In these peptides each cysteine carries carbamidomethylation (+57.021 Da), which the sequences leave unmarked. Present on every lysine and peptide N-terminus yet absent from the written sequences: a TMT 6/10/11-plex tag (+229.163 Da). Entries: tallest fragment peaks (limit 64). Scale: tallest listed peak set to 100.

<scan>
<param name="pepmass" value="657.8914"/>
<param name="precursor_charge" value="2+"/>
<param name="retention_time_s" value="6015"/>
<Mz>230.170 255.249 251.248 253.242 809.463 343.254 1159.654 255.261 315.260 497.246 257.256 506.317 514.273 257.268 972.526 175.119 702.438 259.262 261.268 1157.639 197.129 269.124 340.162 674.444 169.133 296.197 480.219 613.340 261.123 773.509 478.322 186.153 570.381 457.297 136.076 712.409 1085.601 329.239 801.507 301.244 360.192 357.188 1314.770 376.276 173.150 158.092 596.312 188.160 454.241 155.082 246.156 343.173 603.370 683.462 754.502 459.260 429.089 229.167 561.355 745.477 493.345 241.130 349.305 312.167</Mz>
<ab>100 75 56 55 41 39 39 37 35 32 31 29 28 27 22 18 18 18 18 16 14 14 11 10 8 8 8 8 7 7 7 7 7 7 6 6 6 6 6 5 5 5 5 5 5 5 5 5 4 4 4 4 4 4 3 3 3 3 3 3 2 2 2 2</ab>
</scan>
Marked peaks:
175.119,y1
246.156,y2
514.273,y5
613.340,y6
712.409,y7
809.463,y8
972.526,y9
343.254,b1
506.317,b2
603.370,b3
702.438,b4
801.507,b5
158.092,y1-NH3
343.173,y3-NH3
497.246,y5-NH3
596.312,y6-NH3
315.260,a1
478.322,a2
674.444,a4
773.509,a5
1314.770,precursor
269.124,internal-PGN
296.197,internal-PVV
340.162,internal-PGNA
360.192,internal-YPV
459.260,internal-YPVV
136.076,imm Y
230.170,tag ion
Best candidate: LYPVVPGNAR
Chance of being right: 0.99
Lower-ranked matches: nothing close
Modified residues: only the fixed ones
Elemental formula: C58[13C]4H100N15[15N]O15
Calculated mass: 1313.7659 Da
Share of listed intensity explained: 49%
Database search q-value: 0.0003
Observed mass: 1313.768 Da
Order taken from the database: P6-N8
Probable second peptide in the scan: VQLIAANK (2+), giving y1 376.276, b2 457.297, y3 561.355, b3 570.381, b4 683.462, y5 745.477, b5 754.502

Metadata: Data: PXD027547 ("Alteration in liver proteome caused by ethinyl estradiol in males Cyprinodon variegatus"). The biological material was derived from Cyprinodon variegatus. The peptides result from digestion with trypsin. What were the spectra measured on? LTQ Orbitrap Elite.